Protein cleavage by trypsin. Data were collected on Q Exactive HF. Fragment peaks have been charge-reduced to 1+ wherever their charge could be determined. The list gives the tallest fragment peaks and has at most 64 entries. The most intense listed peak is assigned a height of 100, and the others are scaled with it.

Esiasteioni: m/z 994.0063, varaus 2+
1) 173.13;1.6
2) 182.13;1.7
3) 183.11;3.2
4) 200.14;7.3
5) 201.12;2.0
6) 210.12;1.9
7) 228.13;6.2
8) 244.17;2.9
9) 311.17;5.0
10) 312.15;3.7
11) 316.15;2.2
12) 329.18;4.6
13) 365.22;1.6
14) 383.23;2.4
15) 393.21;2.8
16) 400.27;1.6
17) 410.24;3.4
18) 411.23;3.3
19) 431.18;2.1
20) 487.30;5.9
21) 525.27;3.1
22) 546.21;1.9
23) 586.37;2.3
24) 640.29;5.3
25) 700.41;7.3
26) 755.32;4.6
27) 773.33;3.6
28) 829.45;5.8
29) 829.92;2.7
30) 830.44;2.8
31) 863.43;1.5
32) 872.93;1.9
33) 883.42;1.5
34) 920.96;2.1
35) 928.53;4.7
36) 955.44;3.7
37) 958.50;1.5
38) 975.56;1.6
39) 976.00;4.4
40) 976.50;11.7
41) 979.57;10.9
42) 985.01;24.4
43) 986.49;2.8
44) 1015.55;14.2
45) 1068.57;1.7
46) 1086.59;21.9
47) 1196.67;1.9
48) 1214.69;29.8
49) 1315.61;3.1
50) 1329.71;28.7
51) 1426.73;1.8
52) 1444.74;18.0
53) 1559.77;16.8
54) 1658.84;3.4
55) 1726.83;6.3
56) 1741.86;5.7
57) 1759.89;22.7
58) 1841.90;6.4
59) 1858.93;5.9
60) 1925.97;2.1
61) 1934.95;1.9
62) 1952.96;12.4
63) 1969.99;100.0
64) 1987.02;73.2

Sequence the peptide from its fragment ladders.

From precursor m/z 994.0063 and charge 2+, the neutral mass comes to 1985.998 Da.

y-ion ladder, read starting at the C-terminus, from H2O plus a proton (19.018):
y2 244.17: +225.15 = a gap that may be K + P (this step gives no order)
y3 400.27: +156.10 = R
y4 487.30: +87.03 = S
y5 586.37: +99.07 = V
y6 700.41: +114.04 = N
y7 829.45: +129.04 = E
y8 928.53: +99.08 = V
y9 1015.55: +87.02 = S
y10 1086.59: +71.04 = A
y11 1214.69: +128.10 = K
y12 1329.71: +115.02 = maybe D
y13 1444.74: +115.03 = D
y14 1559.77: +115.03 = D
y15 1658.84: +99.07 = V
y16 1759.89: +101.05 = T
Remaining mass between the last y ion and MH+: 227.12 = a gap that may be L/I + N, or Q + V (this step gives no order)

The b series goes from the N-terminus, and its starting value is a proton (1.007):
b2 228.13: +227.12 = a gap that may be A + R, or L/I + N, or Q + V (this step gives no order)
b3 329.18: +101.05 = T
b? 773.33: +444.15 = residues left unassigned

What the steps support is [227.12 Da]TVDD[115.02 Da]KASVENVSR[225.15 Da]; they leave the rest open.

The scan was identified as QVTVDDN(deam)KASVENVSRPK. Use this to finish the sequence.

227.12: QV, 227.127 by calculation
115.02: N(deam), 115.027 by calculation
225.15: PK, 225.148 by calculation
Whole peptide: calculated 1986.002 Da, measured 1985.998.

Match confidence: 0.99
Fragment ions: 173.13 VT-CO internal, 183.11 VT-H2O internal, 200.14 a2, 201.12 VT internal, 210.12 b2-H2O, 228.13 b2, 244.17 y2, 311.17 b3-H2O, 312.15 b3-NH3, 316.15 TVD internal, 329.18 b3, 400.27 y3, 410.24 b4-H2O, 411.23 b4-NH3, 431.18 TVDD internal, 487.30 y4, 525.27 b5-H2O, 586.37 y5, 640.29 b6-H2O, 700.41 y6, 755.32 b7-H2O, 773.33 b7, 829.45 y7, 829.92 y15++, 863.43 b16-H2O++, 883.42 b8-H2O, 920.96 b17++, 928.53 y8, 955.44 b9-NH3, 985.01 precursor-H2O++, 1015.55 y9, 1086.59 y10, 1196.67 y11-H2O, 1214.69 y11, 1329.71 y12, 1426.73 y13-H2O, 1444.74 y13, 1559.77 y14, 1658.84 y15, 1726.83 b16-NH3, 1741.86 y16-H2O, 1759.89 y16, 1987.02 precursor